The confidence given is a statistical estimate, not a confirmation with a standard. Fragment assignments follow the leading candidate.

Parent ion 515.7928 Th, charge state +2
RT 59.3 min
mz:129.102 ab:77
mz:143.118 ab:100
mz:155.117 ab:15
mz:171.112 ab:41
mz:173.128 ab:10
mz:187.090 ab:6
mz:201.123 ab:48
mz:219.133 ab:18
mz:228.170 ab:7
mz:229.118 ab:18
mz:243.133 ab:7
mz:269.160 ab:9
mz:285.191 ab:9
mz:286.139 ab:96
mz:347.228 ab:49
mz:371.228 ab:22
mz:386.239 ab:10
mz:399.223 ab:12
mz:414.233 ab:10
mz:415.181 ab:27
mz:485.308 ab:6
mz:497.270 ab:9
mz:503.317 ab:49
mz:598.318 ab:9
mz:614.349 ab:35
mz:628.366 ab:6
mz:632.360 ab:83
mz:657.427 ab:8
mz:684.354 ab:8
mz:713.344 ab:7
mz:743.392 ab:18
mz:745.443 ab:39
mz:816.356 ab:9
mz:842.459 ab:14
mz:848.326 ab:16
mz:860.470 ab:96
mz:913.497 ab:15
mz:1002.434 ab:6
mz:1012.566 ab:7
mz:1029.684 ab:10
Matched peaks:
| m/z | ion |
|---|---|
| 219.133 | y2 |
| 347.228 | y3 |
| 503.317 | y5 |
| 632.360 | y6 |
| 745.443 | y7 |
| 860.470 | y8 |
| 171.112 | b2 |
| 286.139 | b3 |
| 399.223 | b4 |
| 684.354 | b7 |
| 913.497 | b9 |
| 201.123 | y2-H2O |
| 485.308 | y5-H2O |
| 614.349 | y6-H2O |
| 842.459 | y8-H2O |
| 143.118 | a2 |
| 371.228 | a4 |
| 228.170 | internal VK |
| 229.118 | internal LD |
| 243.133 | internal IE |
| 285.191 | internal GVK |
| 386.239 | internal GVKT |
| 414.233 | internal EGVK |
| 415.181 | internal DIEG |
Peptide matches:
- GLDIEGVKTV (firm)
Molecular formula: C45H79N11O16; Explained intensity: 79%; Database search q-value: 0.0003; Protein match: Probable ATP-dependent RNA helicase DDX27 (DDX27, Q96GQ7); Protein positions: 495-504; Residues the ladder does not order: G1-L2, G6-V7

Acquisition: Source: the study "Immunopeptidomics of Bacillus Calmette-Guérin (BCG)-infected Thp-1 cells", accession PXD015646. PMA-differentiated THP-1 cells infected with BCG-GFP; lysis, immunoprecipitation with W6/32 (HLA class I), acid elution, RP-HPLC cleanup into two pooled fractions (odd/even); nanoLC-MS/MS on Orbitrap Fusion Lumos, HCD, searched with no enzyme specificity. The sample: organism: Homo sapiens infected with Mycobacterium bovis BCG; strain: THP-1; material: macrophage-like cells (PMA-differentiated); treatment: infection with BCG-GFP; extract: HLA class I-bound peptides (W6/32 immunoprecipitation); fraction: pooled odd HPLC fractions. Data were acquired on peptides that had not been treated with a protease. The instrument used was Orbitrap Fusion Lumos.